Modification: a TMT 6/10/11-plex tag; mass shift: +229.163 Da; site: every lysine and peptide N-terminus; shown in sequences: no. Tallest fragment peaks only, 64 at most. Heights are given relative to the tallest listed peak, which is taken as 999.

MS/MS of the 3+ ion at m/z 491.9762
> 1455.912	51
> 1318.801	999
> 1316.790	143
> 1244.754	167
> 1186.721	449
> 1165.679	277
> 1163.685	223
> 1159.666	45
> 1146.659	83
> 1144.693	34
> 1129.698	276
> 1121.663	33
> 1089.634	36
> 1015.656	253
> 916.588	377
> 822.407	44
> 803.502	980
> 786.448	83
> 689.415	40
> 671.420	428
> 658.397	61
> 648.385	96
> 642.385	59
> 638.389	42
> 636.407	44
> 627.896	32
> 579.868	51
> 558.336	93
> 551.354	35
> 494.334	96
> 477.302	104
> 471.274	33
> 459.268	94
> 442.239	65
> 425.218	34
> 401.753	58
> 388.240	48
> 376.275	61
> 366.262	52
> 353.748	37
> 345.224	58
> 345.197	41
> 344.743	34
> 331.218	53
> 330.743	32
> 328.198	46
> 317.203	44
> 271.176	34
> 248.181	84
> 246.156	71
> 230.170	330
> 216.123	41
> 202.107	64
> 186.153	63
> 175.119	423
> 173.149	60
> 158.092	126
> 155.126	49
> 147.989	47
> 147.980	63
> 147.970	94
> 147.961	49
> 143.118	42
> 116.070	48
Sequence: TKDIVNGLR
Est. probability: 99%
Competing matches: none found
Modifications: only the fixed ones | Elemental formula: C59[13C]8H118N16[15N]2O18 | Intensity explained: 51% | Backbone bonds with an ion: 8 of 8 | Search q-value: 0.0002 | Residues whose order the peaks leave open: none
Assigned peaks: b3 = 803.502, b7 = 1186.721, y6 = 671.420, y1 = 175.119, b4 = 916.588, whole tag = 230.170, b6 = 1129.698, b5 = 1015.656, y1-NH3 = 158.092, y4 = 459.268, y5 = 558.336, y7 = 786.448, y4-NH3 = 442.239, y3 = 345.224, b1 = 331.218, y3-NH3 = 328.198, y2-NH3 = 271.176, b2^2 = 344.743

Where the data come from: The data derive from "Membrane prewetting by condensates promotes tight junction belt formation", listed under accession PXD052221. Material from Canis lupus familiaris was analysed. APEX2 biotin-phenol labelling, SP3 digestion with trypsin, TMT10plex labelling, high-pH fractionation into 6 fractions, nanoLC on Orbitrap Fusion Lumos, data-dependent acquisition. Experimental condition: strain: MDCK-II. The digesting enzyme was trypsin. The data come from Orbitrap Fusion Lumos.